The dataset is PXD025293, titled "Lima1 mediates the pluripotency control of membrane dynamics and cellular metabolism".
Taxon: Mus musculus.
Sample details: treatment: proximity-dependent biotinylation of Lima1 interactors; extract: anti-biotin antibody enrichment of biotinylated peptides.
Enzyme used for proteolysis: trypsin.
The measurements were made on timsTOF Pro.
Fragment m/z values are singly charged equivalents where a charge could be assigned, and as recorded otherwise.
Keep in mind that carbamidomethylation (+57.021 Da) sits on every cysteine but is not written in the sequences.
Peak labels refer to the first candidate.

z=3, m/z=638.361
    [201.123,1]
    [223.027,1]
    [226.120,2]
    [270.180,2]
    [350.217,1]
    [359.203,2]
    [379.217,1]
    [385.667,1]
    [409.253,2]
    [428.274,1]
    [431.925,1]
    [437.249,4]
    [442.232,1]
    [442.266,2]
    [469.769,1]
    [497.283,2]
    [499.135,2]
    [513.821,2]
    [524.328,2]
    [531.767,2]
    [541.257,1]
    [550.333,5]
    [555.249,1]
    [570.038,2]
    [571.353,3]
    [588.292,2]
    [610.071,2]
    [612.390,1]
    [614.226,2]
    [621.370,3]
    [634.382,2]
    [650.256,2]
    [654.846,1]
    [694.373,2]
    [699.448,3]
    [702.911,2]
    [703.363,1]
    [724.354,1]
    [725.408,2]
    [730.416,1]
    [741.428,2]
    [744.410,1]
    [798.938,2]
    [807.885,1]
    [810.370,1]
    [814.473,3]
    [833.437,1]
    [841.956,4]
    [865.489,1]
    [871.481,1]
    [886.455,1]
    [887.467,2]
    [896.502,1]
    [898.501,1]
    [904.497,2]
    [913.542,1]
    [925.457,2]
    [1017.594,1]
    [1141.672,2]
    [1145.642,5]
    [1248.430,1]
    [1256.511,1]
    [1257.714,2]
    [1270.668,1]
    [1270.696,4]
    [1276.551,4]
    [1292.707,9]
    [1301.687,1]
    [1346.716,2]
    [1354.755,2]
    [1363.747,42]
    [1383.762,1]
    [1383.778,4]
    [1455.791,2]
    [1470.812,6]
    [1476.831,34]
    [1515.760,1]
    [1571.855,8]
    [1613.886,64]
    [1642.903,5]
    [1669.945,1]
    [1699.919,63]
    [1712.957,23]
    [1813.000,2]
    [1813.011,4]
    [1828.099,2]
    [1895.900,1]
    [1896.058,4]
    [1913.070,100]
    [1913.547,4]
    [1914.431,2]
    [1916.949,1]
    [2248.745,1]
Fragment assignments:
prec	1913.070
y13	1613.886
y11	1363.747
y12	1476.831
y14	1712.957
y10	1292.707
y9	1145.642
b5	550.333
b4	437.249
b6	621.370
y7	904.497
a4	409.253
y7-17	887.467
y11-17	1346.716
y6	741.428
y13-17^2	798.938
y4-17	524.328
y5	612.390
b8	896.502
b11	1301.687
int(LVH)	350.217
y3	428.274
b2	201.123
ID: SLVHLAFQIYEALRPR, probability 99%
PTMs: none; Calculated mass: 1912.0683 Da; Intensity explained: 61%; Taxon: Mus musculus; Observed mass: 1912.061 Da; Cleavage: one end was not made by the enzyme; Order not shown by the fragments: S1-L2, A12-L13, R14-R16